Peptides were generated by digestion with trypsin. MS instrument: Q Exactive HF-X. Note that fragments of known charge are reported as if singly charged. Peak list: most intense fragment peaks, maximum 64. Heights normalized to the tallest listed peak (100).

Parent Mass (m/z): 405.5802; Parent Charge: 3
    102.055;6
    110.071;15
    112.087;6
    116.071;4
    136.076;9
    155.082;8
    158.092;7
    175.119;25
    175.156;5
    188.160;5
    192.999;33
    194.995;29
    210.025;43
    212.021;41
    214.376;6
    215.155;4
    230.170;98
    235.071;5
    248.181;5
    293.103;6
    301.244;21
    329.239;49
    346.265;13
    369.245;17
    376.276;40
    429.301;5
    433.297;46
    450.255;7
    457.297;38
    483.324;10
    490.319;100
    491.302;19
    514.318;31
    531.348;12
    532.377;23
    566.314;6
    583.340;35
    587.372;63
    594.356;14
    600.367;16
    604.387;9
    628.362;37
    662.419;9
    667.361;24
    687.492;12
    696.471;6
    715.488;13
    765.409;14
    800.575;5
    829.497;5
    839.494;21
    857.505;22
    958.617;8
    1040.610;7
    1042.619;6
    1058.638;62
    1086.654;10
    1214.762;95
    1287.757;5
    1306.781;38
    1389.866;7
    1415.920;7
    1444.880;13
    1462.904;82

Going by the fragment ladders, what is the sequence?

The precursor's neutral mass is 1213.719 Da, given m/z 405.5802 and charge 3+.

y series, read from the C-terminus, starting from water plus a proton (19.018):
y1 376.276: +357.258 = K(+229.16)
y2 433.297: +57.021 = G
y3 490.319: +57.022 = G
y4 587.372: +97.053 = P
Gap from the last y ion to MH+: 627.35 = a gap, left open

Starting from a proton (1.007), the b series reads from the N-terminus:
b1 329.239: +328.232 = V with the terminal +229.16
b2 457.297: +128.058 = Q
b3 514.318: +57.021 = G
b4 628.362: +114.044 = N

[TMT6plex]-VQGNPGGK[TMT6plex], calculated mass 1213.718 Da, is the peptide that was matched.

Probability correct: 99%
Ion assignments: 376.276 is y1 | 433.297 is y2 | 490.319 is y3 | 587.372 is y4 | 329.239 is b1 | 457.297 is b2 | 514.318 is b3 | 628.362 is b4 | 765.409 is b6-17 | 301.244 is a1 | 429.301 is a2 | 600.367 is a4 | 230.170 is intact tag